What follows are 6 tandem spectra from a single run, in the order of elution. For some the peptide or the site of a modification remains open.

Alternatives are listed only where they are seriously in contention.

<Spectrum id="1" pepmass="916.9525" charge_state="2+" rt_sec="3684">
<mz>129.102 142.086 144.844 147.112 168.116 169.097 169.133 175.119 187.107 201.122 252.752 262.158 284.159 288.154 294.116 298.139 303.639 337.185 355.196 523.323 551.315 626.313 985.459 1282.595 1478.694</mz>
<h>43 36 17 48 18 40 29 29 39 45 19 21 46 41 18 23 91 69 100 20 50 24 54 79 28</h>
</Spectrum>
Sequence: K[+58.0055]PAPVPAEPFDNTTYK, probability 40%
Labelled peaks: y1-H2O (129.102), y1 (147.112), internal-PA (169.097), b2 (284.159), internal-PAE (298.139), b3-H2O (337.185), b3 (355.196), a5 (523.323), b5 (551.315), y5 (626.313), y8 (985.459), y11 (1282.595)

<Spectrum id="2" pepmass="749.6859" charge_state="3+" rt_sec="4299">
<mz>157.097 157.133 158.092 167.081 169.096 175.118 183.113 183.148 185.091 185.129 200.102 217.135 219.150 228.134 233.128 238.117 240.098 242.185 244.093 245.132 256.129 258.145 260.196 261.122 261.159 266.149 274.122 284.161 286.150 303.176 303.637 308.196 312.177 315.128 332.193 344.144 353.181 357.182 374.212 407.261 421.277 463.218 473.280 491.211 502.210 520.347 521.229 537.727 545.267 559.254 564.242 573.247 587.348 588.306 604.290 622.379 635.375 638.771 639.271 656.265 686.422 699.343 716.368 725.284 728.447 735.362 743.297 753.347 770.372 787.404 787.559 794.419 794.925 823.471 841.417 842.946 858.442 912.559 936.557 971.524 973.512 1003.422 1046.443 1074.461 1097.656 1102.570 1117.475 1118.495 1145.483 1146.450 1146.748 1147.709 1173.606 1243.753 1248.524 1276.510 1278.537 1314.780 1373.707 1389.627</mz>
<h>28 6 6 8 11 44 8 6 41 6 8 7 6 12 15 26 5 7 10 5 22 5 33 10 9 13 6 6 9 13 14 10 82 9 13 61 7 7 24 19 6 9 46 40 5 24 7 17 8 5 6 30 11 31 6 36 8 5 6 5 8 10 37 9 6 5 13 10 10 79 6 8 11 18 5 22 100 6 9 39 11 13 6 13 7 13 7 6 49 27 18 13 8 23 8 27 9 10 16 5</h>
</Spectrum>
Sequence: ADRD[-18.0106]ESSPYAAMLAAQDVAQR, probability 35%; or AD[-18.0106]RDESSPYAAMLAAQDVAQR, probability 35%; or ADRDES[-18.0106]SPYAAMLAAQDVAQR, probability 5%
Labelled peaks for the leading candidate: internal-SP-CO (157.097), internal-LA-CO (157.133), y1-NH3 (158.092), internal-SP-H2O (167.081), y1 (175.118), internal-SP (185.091), internal-LA (185.129), internal-AQ (200.102), internal-ML-CO (217.135), internal-PY-CO (233.128), internal-QD (244.093), internal-ML (245.132), internal-PY (261.122), internal-AAM (274.122), y2-NH3 (286.150), y2 (303.176), internal-AQD (315.128), y3-NH3 (357.182), y3 (374.212), y4 (473.280), b9 2+ (502.210), b10 2+ (537.727), b11-H2O 2+ (564.242), b11 2+ (573.247), y5 (588.306), b12 2+ (638.771), b12 2+ iso1 (639.271), b6 (656.265), y6-NH3 (699.343), y6 (716.368), b7-H2O (725.284), b7 (743.297), y7-NH3 (770.372), y7 (787.404), y8-NH3 (841.417), y8 (858.442), y9 (971.524), b9 (1003.422), b10 (1074.461), y10 (1102.570), b11 (1145.483), y11 (1173.606), a12 (1248.524), b12 (1276.510), b13 (1389.627)

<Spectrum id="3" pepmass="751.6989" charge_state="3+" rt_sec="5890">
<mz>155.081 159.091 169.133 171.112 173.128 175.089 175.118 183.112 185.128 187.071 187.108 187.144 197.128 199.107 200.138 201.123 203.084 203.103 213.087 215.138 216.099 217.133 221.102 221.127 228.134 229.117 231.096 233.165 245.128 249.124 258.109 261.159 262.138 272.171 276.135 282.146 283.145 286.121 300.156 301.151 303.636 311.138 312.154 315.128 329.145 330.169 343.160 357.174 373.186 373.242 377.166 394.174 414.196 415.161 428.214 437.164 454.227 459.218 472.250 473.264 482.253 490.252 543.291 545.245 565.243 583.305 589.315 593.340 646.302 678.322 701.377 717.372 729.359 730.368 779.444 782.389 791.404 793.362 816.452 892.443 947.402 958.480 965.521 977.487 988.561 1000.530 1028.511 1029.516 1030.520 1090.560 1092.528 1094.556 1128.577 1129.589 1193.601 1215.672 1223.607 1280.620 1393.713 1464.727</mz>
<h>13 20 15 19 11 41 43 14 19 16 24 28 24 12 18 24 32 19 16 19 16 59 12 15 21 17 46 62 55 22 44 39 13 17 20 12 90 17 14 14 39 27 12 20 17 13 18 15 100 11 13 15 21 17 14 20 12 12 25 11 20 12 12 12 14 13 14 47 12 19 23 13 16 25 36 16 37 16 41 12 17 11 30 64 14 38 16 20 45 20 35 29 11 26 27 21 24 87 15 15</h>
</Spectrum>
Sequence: MATEVAADALGEEWK[+58.0055]GYVVR, probability 75%
Labelled peaks: immonium W (159.091), a2 (175.089), y1 (175.118), b2 (203.084), a3 (276.135), b3-H2O (286.121), b4-H2O (415.161), y5 (593.340), y6 (779.444), y7 (965.521), y8 (1094.556), y9 (1223.607), y10 (1280.620), y11 (1393.713), y12 (1464.727)

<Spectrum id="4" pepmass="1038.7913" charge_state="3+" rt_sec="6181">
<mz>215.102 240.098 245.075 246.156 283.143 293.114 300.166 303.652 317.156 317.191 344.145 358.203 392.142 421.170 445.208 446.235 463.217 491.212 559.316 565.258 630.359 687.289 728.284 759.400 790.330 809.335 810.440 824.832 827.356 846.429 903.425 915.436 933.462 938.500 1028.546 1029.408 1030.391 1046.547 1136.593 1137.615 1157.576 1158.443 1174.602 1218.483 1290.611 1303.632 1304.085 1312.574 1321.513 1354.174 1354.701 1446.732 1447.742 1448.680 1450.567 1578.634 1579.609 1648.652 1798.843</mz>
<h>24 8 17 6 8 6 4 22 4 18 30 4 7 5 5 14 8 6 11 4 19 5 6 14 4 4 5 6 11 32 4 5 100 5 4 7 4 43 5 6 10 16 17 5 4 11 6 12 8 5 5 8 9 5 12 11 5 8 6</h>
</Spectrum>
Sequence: VDEFP[+15.9949]LC[+57.0215]GHM[+15.9949]VSDEYEQLSSEALEAAR, probability 35%; or VDEFPLC[+57.0215]GH[+15.9949]M[+15.9949]VSDEYEQLSSEALEAAR, probability 35%
Labelled peaks for the leading candidate: b2 (215.102), internal-DE (245.075), y2 (246.156), internal-EY (293.114), y3-NH3 (300.166), y3 (317.191), b3 (344.145), internal-DEF (392.142), internal-YEQ (421.170), y4 (446.235), a4 (463.217), b4 (491.212), y5 (559.316), y6 (630.359), internal-P[+15.9949]LC[+57.0215]GHM[+15.9949] (728.284), y7 (759.400), b14 2+ (824.832), y8 (846.429), y9 (933.462), y10-H2O (1028.546), y10 (1046.547), y11-NH3 (1157.576), y11 (1174.602), b10 (1218.483), y12 (1303.632), y23-NH3 2+ (1304.085), y23 2+ (1312.574), y13-H2O (1448.680), b14 (1648.652)

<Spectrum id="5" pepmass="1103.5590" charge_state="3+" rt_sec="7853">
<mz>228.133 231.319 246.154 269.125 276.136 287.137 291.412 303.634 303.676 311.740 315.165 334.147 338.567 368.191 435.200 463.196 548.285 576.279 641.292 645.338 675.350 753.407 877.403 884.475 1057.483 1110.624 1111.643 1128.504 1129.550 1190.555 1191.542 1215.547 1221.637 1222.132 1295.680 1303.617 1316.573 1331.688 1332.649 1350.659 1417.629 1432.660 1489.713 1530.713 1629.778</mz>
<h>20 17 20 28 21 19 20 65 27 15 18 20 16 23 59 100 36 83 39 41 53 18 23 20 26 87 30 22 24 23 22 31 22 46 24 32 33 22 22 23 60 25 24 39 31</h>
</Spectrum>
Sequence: GAGTVFDAFPDQVAIQLN[+0.9840]DTHPALAIPELMR, probability 25%; or GAGTVFDAFPDQVAIQ[+0.9840]LNDTHPALAIPELMR, probability 15%; or GAGTVFDAFPDQ[+0.9840]VAIQLNDTHPALAIPELMR, probability 10%; or GAGTVFDAFPDQVAIQLNDTHPALAIPELMR isolated at M+1, probability 5%
Labelled peaks for the leading candidate: b4-H2O (269.125), b4 (287.137), b5-H2O (368.191), y4 (548.285), y5 (645.338), y10 (1110.624), y22 2+ (1222.132), y23 2+ (1295.680), y12-NH3 (1331.688), b26 2+ (1332.649), b15 (1489.713)

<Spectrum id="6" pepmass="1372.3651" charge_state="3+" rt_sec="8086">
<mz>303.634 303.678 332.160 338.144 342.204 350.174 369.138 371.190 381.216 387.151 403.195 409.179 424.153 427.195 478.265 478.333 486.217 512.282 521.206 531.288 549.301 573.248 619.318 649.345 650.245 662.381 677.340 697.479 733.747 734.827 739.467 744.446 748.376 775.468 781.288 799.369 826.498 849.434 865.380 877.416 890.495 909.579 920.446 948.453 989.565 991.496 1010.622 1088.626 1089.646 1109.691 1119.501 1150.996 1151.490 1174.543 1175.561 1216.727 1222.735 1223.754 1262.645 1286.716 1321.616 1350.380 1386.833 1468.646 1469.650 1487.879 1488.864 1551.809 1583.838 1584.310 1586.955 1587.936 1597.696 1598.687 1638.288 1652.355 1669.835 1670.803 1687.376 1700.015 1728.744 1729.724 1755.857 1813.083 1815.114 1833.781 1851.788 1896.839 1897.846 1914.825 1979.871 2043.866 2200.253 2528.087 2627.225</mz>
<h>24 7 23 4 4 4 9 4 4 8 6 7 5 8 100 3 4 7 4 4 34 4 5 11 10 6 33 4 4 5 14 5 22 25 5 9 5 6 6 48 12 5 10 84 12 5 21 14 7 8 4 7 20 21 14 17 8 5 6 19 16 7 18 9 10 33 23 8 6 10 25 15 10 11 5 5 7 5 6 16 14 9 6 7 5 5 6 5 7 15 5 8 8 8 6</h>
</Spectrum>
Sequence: Q[+0.9840]FAPIHAEAPEFMEMSVEQEILVTGIKVVDLLAPYAK, probability 45%; or QFAPIHAEAPEFMEMSVEQ[+0.9840]EILVTGIKVVDLLAPYAK, probability 25%; or QFAPIHAEAPEFMEMSVEQEILVTGIKVVDLLAPYAK isolated at M+1, probability 20%
Labelled peaks for the leading candidate: internal-APY (332.160), internal-HAE (338.144), internal-EQE-H2O (369.138), internal-QEI (371.190), y3 (381.216), internal-EQE (387.151), internal-APYA (403.195), internal-HAEA (409.179), b4-H2O (427.195), y4 (478.265), internal-VEQE (486.217), y5 (549.301), internal-PIHAEA (619.318), y6 (662.381), b6-H2O (677.340), y14 2+ (744.446), b7-H2O (748.376), y7 (775.468), b8-H2O (877.416), y8 (890.495), b9-H2O (948.453), y9 (989.565), y10 (1088.626), b11-H2O (1174.543), y11 (1216.727), b12-H2O (1321.616), y13 (1386.833), y14 (1487.879), y15 (1586.955), b30 2+ (1670.803), y16 (1700.015), y17 (1813.083)

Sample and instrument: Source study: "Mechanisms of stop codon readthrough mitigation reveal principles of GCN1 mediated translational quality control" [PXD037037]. Organisms in this study: Caenorhabditis elegans and Homo sapiens. Peptides were produced with trypsin as the protease. Instrument = Q Exactive HF; fragmentation = HCD.